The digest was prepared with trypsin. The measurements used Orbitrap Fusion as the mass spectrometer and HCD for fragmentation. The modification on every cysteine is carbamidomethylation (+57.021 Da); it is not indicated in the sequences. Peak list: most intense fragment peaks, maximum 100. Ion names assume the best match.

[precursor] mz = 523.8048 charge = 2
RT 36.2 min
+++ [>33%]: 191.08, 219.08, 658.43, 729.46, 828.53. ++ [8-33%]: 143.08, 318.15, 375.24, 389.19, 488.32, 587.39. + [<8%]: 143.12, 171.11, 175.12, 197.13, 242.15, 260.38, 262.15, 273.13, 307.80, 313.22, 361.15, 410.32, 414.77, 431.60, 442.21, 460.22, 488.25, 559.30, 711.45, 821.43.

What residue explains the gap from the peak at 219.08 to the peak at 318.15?
A difference of 99.07 is observed; it matches valine (V), residue mass 99.07.

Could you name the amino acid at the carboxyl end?
That is arginine (R).

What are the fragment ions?
- y(1)+ +R, 175.12
- y(2)+ +S, 262.15
- y(3)+ +L, 375.24
- y(4)+ +L, 488.32
- y(5)+ +V, 587.39
- y(6)+ +A, 658.43
- y(7)+ +A, 729.46
- y(8)+ +V, 828.53
- y(8)++, 414.77
- b(2)+ +SM, 219.08
- b(3)+ +V, 318.15
- b(4)+ +A, 389.19
- b(5)+ +A, 460.22
- b(6)+ +V, 559.30
- y(7)-H2O+, 711.45
- b(5)-H2O+, 442.21
- a(2)+, 191.08
- internal AA, 143.08
- internal VA-CO, 143.12
- internal VA, 171.11
- internal VAA, 242.15

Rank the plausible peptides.
SMVAAVLLSR
Match confidence: very strong, 99%

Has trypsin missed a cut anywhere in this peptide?
Zero missed sites.

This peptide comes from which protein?
GDT1 family protein (FEAC_16270, A0A0D8FTE2), residues 22 to 31.